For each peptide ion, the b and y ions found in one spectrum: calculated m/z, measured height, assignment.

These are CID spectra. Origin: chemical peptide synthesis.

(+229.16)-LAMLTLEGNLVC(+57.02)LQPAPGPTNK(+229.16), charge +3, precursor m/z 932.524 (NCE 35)
- 343.254 49 [b1]
- 344.713 49 [y4^2+]
- 373.224 25 [y5^2+]
- 376.276 259 [y1]
- 414.291 37 [b2]
- 421.750 284 [y6^2+]
- 457.269 49 [y7^2+]
- 490.319 99 [y2]
- 505.795 296 [y8^2+]
- 545.332 25 [b3]
- 569.825 74 [y9^2+]
- 591.366 49 [y3]
- 626.367 49 [y10^2+]
- 658.416 99 [b4]
- 688.419 111 [y4]
- 706.382 123 [y11^2+]
- 745.441 74 [y5]
- 755.916 86 [y12^2+]
- 759.464 123 [b5]
- 812.458 99 [y13^2+]
- 842.493 629 [y6]
- 869.480 62 [y14^2+]
- 872.548 210 [b6]
- 897.990 86 [y15^2+]
- 913.530 173 [y7]
- 962.512 25 [y16^2+]
- 1001.590 123 [b7]
- 1010.583 1000 [y8]
- 1019.054 37 [y17^2+]
- 1058.612 37 [b8]
- 1069.578 37 [y18^2+]
- 1126.120 37 [y19^2+]
- 1138.642 123 [y9]
- 1172.655 74 [b9]
- 1191.640 62 [y20^2+]
- 1227.158 37 [y21^2+]
- 1251.726 37 [y10]
- 1285.739 86 [b10]
- 1384.807 284 [b11]
- 1411.756 37 [y11]
- 1510.825 12 [y12]
- 1544.838 25 [b12]
- 1657.922 37 [b13]
- 1785.980 74 [b14]
- 1954.070 49 [b16]

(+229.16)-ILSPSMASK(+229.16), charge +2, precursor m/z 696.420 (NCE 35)
- 343.254 480 [b1]
- 376.276 90 [y1]
- 425.239 10 [y6^2+]
- 456.338 460 [b2]
- 463.308 160 [y2]
- 525.297 80 [y8^2+]
- 534.345 140 [y3]
- 543.370 600 [b3]
- 665.385 80 [y4]
- 727.455 50 [b5]
- 752.417 80 [y5]
- 849.470 1000 [y6]
- 858.496 70 [b6]
- 929.533 110 [b7]
- 936.502 590 [y7]
- 1016.565 60 [b8]
- 1049.586 580 [y8]

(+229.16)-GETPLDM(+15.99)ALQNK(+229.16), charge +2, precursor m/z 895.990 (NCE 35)
- 287.192 20 [b1]
- 376.276 70 [y1]
- 416.234 150 [b2]
- 490.319 110 [y2]
- 517.282 210 [b3]
- 618.377 100 [y3]
- 727.419 60 [b5]
- 731.461 70 [y4]
- 802.498 60 [y5]
- 842.446 1000 [b6]
- 949.534 440 [y6]
- 989.481 20 [b7]
- 1060.518 30 [b8]
- 1064.561 50 [y7]
- 1173.602 60 [b9]
- 1274.698 160 [y9]
- 1301.661 50 [b10]
- 1375.745 60 [y10]
- 1415.704 30 [b11]

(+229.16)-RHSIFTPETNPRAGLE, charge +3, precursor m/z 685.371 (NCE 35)
- 262.169 35 [b2^2+]
- 305.685 88 [b3^2+]
- 362.227 175 [b4^2+]
- 386.271 88 [b1]
- 435.761 351 [b5^2+]
- 486.285 491 [b6^2+]
- 523.330 35 [b2]
- 534.811 53 [b7^2+]
- 542.275 421 [y10^2+]
- 545.304 53 [y5]
- 592.799 175 [y11^2+]
- 599.333 491 [b8^2+]
- 610.362 53 [b3]
- 642.357 912 [y6]
- 649.856 158 [b9^2+]
- 666.333 53 [y12^2+]
- 706.878 474 [b10^2+]
- 722.875 35 [y13^2+]
- 723.446 140 [b4]
- 755.404 53 [b11^2+]
- 756.400 193 [y7]
- 833.455 53 [b12^2+]
- 834.921 53 [y15^2+]
- 857.448 754 [y8]
- 870.515 175 [b5]
- 897.484 70 [b14^2+]
- 954.026 404 [b15^2+]
- 971.562 123 [b6]
- 986.490 175 [y9]
- 1083.543 1000 [y10]
- 1184.591 140 [y11]
- 1331.659 53 [y12]

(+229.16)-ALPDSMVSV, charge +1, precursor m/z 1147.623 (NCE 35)
- 414.291 320 [b2]
- 626.371 720 [b4]
- 713.403 200 [b5]
- 734.339 140 [y7]
- 844.444 680 [b6]
- 847.423 120 [y8]
- 943.512 1000 [b7]
- 1030.544 410 [b8]

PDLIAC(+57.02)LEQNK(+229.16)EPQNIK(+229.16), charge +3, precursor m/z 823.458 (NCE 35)
- 326.171 175 [b3]
- 376.276 476 [y1]
- 414.761 222 [y5^2+]
- 439.255 127 [b4]
- 489.360 143 [y2]
- 510.292 111 [b5]
- 603.403 270 [y3]
- 657.911 238 [y7^2+]
- 670.323 206 [b6]
- 714.932 619 [y8^2+]
- 731.461 191 [y4]
- 756.408 889 [b11^2+]
- 778.962 413 [y9^2+]
- 783.407 270 [b7]
- 828.514 1000 [y5]
- 843.483 476 [y10^2+]
- 869.456 32 [b13^2+]
- 900.025 317 [y11^2+]
- 912.450 159 [b8]
- 933.485 127 [b14^2+]
- 957.557 333 [y6]
- 980.040 714 [y12^2+]
- 990.507 159 [b15^2+]
- 1015.559 889 [y13^2+]
- 1040.508 175 [b9]
- 1047.049 365 [b16^2+]
- 1128.643 64 [y15^2+]
- 1154.551 111 [b10]
- 1428.858 16 [y8]
- 1511.809 16 [b11]
- 1640.852 127 [b12]

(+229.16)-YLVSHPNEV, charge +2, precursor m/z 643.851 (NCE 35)
- 341.661 240 [y6^2+]
- 361.172 20 [y3]
- 393.234 30 [b1]
- 415.242 90 [b5^2+]
- 458.225 630 [y4]
- 463.768 20 [b6^2+]
- 506.318 110 [b2]
- 520.790 270 [b7^2+]
- 585.311 710 [b8^2+]
- 595.283 130 [y5]
- 605.386 180 [b3]
- 682.315 40 [y6]
- 692.418 280 [b4]
- 781.384 10 [y7]
- 829.477 1000 [b5]
- 894.468 10 [y8]

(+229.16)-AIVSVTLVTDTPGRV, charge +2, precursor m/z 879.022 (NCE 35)
- 301.207 80 [b1]
- 331.209 20 [y3]
- 373.196 10 [y7^2+]
- 414.291 130 [b2]
- 428.262 40 [y4]
- 513.360 130 [b3]
- 529.309 300 [y5]
- 579.330 20 [y11^2+]
- 600.392 90 [b4]
- 622.846 40 [y12^2+]
- 644.336 30 [y6]
- 672.380 40 [y13^2+]
- 699.460 140 [b5]
- 728.922 40 [y14^2+]
- 745.384 100 [y7]
- 800.508 150 [b6]
- 820.483 1000 [b14^2+]
- 844.452 100 [y8]
- 913.592 110 [b7]
- 957.536 30 [y9]
- 1012.660 130 [b8]
- 1058.584 130 [y10]
- 1113.708 50 [b9]
- 1157.652 60 [y11]
- 1228.735 280 [b10]
- 1244.684 150 [y12]
- 1329.783 40 [b11]
- 1343.753 130 [y13]
- 1426.835 40 [b12]
- 1456.837 70 [y14]